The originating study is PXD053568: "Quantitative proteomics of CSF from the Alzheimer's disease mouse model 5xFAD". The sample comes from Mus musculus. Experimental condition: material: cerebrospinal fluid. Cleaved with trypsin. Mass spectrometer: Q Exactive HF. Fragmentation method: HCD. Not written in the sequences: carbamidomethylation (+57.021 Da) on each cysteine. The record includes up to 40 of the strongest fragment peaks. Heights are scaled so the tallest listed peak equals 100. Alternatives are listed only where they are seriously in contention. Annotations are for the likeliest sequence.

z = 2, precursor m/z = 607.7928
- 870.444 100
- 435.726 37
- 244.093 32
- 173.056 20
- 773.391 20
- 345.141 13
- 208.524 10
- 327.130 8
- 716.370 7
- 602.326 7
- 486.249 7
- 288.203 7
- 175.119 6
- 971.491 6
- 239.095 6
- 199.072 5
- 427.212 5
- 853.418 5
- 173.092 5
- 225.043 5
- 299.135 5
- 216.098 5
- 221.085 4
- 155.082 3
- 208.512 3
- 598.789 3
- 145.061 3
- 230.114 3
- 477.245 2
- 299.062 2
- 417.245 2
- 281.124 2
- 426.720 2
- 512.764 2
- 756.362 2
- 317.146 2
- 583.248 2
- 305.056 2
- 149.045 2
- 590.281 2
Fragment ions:
| m/z | ion |
|---|---|
| 145.06 | a2 |
| 155.08 | internal-PG |
| 173.06 | b2 |
| 173.09 | internal-AT |
| 175.12 | y1 |
| 216.10 | a3 |
| 230.11 | internal-GAT |
| 244.09 | b3 |
| 288.20 | y2 |
| 317.15 | a4 |
| 327.13 | b4-H2O |
| 345.14 | b4 |
| 417.25 | y3 |
| 426.72 | y8-H2O++ |
| 427.21 | y8-NH3++ |
| 435.73 | y8++ |
| 477.25 | y9-H2O++ |
| 486.25 | y9++ |
| 512.76 | y10-H2O++ |
| 583.25 | internal-PGNGQE |
| 598.79 | prec-H2O++ |
| 602.33 | y5 |
| 716.37 | y6 |
| 756.36 | y7-NH3 |
| 773.39 | y7 |
| 853.42 | y8-NH3 |
| 870.44 | y8 |
| 971.49 | y9 |
Sequences that fit:
- DGATPGNGQELR - 0.99
Chemical formula: C48H79N17O20
Taxon: Mus musculus
Measured neutral mass: 1213.571 Da
Stretches of unproven order: D1-G2, G8-Q9